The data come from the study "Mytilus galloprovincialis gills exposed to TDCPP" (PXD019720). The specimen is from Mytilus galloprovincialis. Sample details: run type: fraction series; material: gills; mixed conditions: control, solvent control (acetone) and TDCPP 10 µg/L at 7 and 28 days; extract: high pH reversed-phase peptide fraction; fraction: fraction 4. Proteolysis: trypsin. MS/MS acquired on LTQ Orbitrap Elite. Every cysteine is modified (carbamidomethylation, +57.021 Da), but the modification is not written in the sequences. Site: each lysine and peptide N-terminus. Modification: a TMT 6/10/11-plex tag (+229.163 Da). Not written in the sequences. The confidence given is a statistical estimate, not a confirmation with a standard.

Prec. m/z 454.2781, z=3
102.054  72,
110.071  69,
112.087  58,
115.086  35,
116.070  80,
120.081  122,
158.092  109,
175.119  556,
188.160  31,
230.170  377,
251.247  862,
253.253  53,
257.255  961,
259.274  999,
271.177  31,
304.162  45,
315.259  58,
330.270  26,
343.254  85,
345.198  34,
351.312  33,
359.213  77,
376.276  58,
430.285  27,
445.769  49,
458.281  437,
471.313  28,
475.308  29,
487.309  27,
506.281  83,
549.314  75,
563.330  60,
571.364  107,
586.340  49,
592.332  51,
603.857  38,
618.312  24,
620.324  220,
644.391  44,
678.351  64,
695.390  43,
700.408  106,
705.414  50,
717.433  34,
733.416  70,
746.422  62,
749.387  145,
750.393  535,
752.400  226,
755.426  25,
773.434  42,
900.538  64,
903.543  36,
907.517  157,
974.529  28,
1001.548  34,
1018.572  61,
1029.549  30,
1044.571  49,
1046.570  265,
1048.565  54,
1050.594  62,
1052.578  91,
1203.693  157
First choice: LDLEKER
Assignment confidence: 0.98
PTMs: only the fixed ones
Formula: C54[13C]8H107N13[15N]2O18
Precursor error: -0.2 ppm
Explained intensity: 26%
Bond coverage: 6 of 6
Organism: Mytilus galloprovincialis
Measured neutral mass: 1359.812 Da
Order not fixed by the main ion series: none
Interpreted peaks:
y1	175.119
b2	458.281
intact tag	230.170
y1-17	158.092
b3	571.364
b4	700.408
b1	343.254
immonium E	102.054
y6	1018.572
immonium R-17	112.087
a1	315.259
y2	304.162
y3-17	644.391
y4-17	773.434
y5	903.543
y6-17	1001.548
a2	430.285